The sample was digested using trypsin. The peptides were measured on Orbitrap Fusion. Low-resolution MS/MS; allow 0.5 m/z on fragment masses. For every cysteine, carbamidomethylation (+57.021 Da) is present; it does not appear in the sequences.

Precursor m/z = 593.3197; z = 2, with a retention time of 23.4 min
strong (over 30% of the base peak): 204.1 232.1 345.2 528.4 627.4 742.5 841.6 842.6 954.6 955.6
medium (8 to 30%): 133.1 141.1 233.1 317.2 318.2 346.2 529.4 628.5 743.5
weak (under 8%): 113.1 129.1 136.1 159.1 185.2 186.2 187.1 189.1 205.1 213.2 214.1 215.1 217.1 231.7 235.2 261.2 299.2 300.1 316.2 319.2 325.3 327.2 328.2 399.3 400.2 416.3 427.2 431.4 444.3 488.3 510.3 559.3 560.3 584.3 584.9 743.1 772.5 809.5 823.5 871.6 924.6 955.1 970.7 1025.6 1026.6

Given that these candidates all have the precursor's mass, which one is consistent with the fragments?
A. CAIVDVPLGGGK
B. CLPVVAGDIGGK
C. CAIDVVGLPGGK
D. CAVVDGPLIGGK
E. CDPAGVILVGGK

Best fit: A

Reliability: 0.99
Labelled peaks: 232.1 b2, 528.4 y6, 841.6 y9, 345.2 b3, 204.1 y2 or a2, 742.5 y8, 954.6 y10, 842.6 y9 iso1, 627.4 y7, 529.4 y6 iso1, 318.2 y4, 317.2 a3, 628.5 y7 iso1, 133.1 a1, 328.2 b3-NH3, 1025.6 y11, 510.3 y6-H2O, 261.2 y3, 444.3 b4, 187.1 y2-NH3, 584.3 precursor-H2O^2, 559.3 b5, 1026.6 y11 iso1, 214.1 b2-H2O, 431.4 y5, 327.2 b3-H2O, 129.1 y1-H2O, 416.3 a4, 300.1 y4-H2O, 823.5 y9-H2O